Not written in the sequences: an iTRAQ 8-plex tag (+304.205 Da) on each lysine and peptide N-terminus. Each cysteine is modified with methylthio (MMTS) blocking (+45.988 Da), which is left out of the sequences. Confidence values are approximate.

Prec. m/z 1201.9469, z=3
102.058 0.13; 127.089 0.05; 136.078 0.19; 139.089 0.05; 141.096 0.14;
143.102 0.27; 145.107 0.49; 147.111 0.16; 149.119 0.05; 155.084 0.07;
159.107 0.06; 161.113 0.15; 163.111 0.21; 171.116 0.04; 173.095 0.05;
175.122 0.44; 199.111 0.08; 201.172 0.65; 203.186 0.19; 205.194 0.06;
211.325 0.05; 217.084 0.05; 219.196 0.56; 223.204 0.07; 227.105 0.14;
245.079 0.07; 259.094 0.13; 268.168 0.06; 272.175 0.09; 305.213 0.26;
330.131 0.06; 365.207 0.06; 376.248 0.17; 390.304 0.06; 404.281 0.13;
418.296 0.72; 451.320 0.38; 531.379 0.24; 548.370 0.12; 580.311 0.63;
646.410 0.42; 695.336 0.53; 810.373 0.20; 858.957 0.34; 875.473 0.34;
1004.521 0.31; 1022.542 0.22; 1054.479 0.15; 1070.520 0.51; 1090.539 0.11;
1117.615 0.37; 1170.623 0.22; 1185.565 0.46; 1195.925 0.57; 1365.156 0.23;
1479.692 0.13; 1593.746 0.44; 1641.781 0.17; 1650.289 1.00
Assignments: 175.12 y1, 580.31 y4, 695.34 y5, 810.37 y6, 1070.52 y8, 1185.57 y9, 858.96 y11^2, 1365.16 y20^2, 1479.69 y22^2, 1593.75 y24^2, 418.30 b1, 531.38 b2, 646.41 b3, 875.47 b5, 1004.52 b6, 1117.62 b7, 390.30 a1, 1195.93 parent-18^3, 245.08 internal DE, 259.09 internal EE, 136.08 Imm-Y, 305.21 tag ion
Suggested sequence: LLDNDELSPEEVNDVKDFLDDYIER - very strong
Modifications: only the fixed ones | Elemental formula: C144[13C]14H247N37[15N]2O56 | Calculated mass: 3602.8089 Da | Explained intensity: 53% | Bonds covered: 13 of 24 | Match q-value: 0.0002 | Protein: Putative CCR4-NOT complex, subunit 3/ 5 protein (Lalb_Chr06g0173911, A0A6A4QDY6) | Residues: 191-215

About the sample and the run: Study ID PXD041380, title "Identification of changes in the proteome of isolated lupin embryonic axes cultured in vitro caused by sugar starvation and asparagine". The study's record names Lupinus albus and Lupinus mutabilis. Axes ground in liquid nitrogen, Tris buffer extraction, TCA/acetone precipitation, FASP digestion, iTRAQ 8plex labelling, pooled, high-pH reversed-phase fractionation (25 fractions), LC-MS/MS on Q Exactive. The sample: material: embryonic axes; time: 96 h in vitro culture; medium: Heller medium. The peptides come from proteins digested with trypsin. The instrument was Q Exactive.